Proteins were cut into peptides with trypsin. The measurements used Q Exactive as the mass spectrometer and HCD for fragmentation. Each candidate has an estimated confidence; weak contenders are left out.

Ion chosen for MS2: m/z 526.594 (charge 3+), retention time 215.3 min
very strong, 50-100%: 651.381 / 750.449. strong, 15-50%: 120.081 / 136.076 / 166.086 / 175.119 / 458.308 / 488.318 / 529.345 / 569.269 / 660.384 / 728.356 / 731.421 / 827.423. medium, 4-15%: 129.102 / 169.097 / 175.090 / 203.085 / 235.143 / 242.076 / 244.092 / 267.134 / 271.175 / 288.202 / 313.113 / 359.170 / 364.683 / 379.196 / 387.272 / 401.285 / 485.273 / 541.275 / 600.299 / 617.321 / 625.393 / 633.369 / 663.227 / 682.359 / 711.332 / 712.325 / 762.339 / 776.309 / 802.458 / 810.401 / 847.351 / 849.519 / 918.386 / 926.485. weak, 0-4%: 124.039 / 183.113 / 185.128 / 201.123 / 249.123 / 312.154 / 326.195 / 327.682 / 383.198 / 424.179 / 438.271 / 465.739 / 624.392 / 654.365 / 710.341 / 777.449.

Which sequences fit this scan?
1. GM(+15.99)EAEELAAMAAVLR: 99%

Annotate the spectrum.
m/z 175.119: y(1)
m/z 271.175: y(2)-NH3
m/z 288.202: y(2)
m/z 387.272: y(3)
m/z 458.308: y(4)
m/z 529.345: y(5)
m/z 660.384: y(6)
m/z 663.227: b(6)
m/z 731.421: y(7)
m/z 776.309: b(7)
m/z 802.458: y(8)
m/z 847.351: b(8)
m/z 918.386: b(9)
Looks chimeric with: KNELDQVVYSLLR, charge 3, m/z 526.29; its peaks: y(3) 401.285, b(4) 485.273, y(4) 488.318, b(5) 600.299, y(5) 651.381, b(6) 728.356, y(6) 750.449, b(7) 827.423, y(7) 849.519